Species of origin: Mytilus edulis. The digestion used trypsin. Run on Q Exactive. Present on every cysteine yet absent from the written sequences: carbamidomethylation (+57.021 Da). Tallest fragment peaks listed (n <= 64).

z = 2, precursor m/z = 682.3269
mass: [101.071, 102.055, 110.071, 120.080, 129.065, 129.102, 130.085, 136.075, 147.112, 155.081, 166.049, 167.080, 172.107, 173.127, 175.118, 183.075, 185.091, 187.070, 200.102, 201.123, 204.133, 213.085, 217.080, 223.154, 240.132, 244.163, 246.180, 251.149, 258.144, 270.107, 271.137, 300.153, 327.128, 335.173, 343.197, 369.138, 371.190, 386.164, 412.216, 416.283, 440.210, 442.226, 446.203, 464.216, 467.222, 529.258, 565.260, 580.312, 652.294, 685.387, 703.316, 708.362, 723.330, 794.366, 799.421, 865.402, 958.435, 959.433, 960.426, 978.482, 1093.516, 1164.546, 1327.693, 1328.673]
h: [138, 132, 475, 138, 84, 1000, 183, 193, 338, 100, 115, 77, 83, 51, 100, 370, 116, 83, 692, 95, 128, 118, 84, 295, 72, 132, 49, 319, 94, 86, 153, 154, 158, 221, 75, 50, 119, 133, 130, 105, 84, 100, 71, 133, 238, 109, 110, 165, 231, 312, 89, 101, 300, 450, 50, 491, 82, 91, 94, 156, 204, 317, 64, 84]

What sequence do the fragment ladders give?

The precursor's neutral mass is 1362.639 Da, given m/z 682.3269 and charge 2+.

y series, read from the C-terminus, beginning at water plus a proton (19.018):
y1 147.112: +128.094 = K
y2 204.133: +57.021 = G
y3 335.173: +131.040 = M
y4 464.216: +129.043 = E
y5 565.260: +101.044 = T
y6 652.294: +87.034 = S
y7 723.330: +71.036 = A
y8 794.366: +71.036 = A
y9 865.402: +71.036 = A
y10 978.482: +113.080 = L/I
y11 1093.516: +115.034 = D
y12 1164.546: +71.030 = A
Going from the last y ion to the whole peptide (MH+): 199.10 = possibly A + Q (order not shown)

Here is the b series, read from the N-terminus and starting from a proton (1.007):
b2 200.102: +199.095 = possibly A + Q (order not shown)
b3 271.137: +71.035 = A
b4 386.164: +115.027 = D

Sequence with mass gaps: <gap 199.095>ADLAAASTEMGK. I and L are not distinguished.

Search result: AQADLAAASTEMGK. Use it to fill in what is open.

199.095 = AQ (calculated 199.096)
Calculated mass 1362.645 Da; observed 1362.639 Da.

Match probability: 99%
Fragment matches:
| m/z | ion |
|---|---|
| 101.071 | Q immonium |
| 102.055 | E immonium |
| 129.102 | y1-H2O |
| 130.085 | y1-NH3 |
| 147.112 | y1 |
| 172.107 | a2 |
| 183.075 | b2-NH3 |
| 187.070 | int(AD) |
| 200.102 | b2 |
| 204.133 | y2 |
| 271.137 | b3 |
| 300.153 | int(ADL) |
| 335.173 | y3 |
| 369.138 | b4-NH3 |
| 371.190 | int(ADLA) |
| 386.164 | b4 |
| 446.203 | y4-H2O |
| 464.216 | y4 |
| 565.260 | y5 |
| 652.294 | y6 |
| 723.330 | y7 |
| 794.366 | y8 |
| 865.402 | y9 |
| 978.482 | y10 |
| 1093.516 | y11 |
| 1164.546 | y12 |